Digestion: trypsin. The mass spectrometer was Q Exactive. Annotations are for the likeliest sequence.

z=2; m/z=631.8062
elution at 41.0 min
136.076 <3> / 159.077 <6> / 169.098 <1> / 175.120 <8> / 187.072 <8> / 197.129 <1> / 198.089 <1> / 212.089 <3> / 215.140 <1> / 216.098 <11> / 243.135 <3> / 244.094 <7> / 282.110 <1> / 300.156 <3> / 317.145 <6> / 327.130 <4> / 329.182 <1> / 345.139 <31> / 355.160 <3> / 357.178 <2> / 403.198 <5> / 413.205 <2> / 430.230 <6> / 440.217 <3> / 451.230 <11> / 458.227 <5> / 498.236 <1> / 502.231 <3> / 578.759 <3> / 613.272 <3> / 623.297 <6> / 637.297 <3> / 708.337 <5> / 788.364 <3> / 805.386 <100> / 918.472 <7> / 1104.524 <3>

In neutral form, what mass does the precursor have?
In daltons, 1261.598, from (m/z − 1.00728) × 2.

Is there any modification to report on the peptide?
Negative.

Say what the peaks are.
175.12 y1, 451.23 y3, 637.30 y5, 708.34 y6, 805.39 y7, 403.20 y7++, 918.47 y8, 159.08 b2, 216.10 b3, 345.14 b4, 458.23 b5, 788.36 y7-NH3, 198.09 b3-H2O, 327.13 b4-H2O, 440.22 b5-H2O, 317.15 a4, 430.23 a5, 623.30 prec-NH3++, 169.10 int(PA), 187.07 int(GE), 215.14 int(EI-CO), 243.14 int(EI), 244.09 int(GGE), 300.16 int(GEI), 355.16 int(PAAD), 357.18 int(GGEI), 502.23 int(PAADF)

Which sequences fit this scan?
TGGEIPAADFER
Est. probability: 0.99

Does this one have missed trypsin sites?
No site was missed.

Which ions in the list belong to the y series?
y1, y3, y5, y6, y7 and y8.

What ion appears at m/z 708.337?
The ion y6 accounts for m/z 708.337: the last 6 residues (AADFER), charge 1+.

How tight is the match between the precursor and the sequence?
The theoretical value, m/z 631.8042, yields a relative error of +3.1 ppm.